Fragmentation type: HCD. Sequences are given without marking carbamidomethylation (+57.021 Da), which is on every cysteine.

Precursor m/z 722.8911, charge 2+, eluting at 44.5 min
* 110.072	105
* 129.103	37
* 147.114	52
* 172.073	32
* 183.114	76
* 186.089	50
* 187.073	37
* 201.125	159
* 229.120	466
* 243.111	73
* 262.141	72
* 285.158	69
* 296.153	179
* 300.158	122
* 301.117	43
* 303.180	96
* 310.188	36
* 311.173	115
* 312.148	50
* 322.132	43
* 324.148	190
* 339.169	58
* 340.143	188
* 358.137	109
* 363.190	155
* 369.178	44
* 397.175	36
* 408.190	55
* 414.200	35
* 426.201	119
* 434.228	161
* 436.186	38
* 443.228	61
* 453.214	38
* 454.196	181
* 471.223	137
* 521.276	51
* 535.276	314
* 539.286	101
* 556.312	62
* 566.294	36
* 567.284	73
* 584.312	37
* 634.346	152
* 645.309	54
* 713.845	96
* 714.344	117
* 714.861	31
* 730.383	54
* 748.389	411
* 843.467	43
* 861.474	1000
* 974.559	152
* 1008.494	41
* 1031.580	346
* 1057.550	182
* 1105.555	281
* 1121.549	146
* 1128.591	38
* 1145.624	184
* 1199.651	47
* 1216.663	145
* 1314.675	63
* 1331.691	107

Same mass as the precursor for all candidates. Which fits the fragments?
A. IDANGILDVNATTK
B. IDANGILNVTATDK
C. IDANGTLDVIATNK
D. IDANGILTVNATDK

It's B: IDANGILNVTATDK. A count of matched b and y ions gives 13 for A, 18 for B, 10 for C and 16 for D.

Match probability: 0.99
Explained peaks:
| m/z | ion |
|---|---|
| 147.114 | y1 |
| 262.141 | y2 |
| 363.190 | y3 |
| 434.228 | y4 |
| 535.276 | y5 |
| 634.346 | y6 |
| 748.389 | y7 |
| 861.474 | y8 |
| 974.559 | y9 |
| 1031.580 | y10 |
| 1145.624 | y11 |
| 1216.663 | y12 |
| 1331.691 | y13 |
| 229.120 | b2 |
| 300.158 | b3 |
| 414.200 | b4 |
| 471.223 | b5 |
| 584.312 | b6 |
| 129.103 | y1-18 |
| 730.383 | y7-18 |
| 843.467 | y8-18 |
| 1128.591 | y11-17 |
| 397.175 | b4-17 |
| 453.214 | b5-18 |
| 454.196 | b5-17 |
| 566.294 | b6-18 |
| 567.284 | b6-17 |
| 201.125 | a2 |
| 443.228 | a5 |
| 556.312 | a6 |
| 172.073 | int NG |
| 186.089 | int AN |
| 187.073 | int DA |
| 243.111 | int ANG |
| 285.158 | int NGI |
| 301.117 | int DAN |
| 358.137 | int DANG |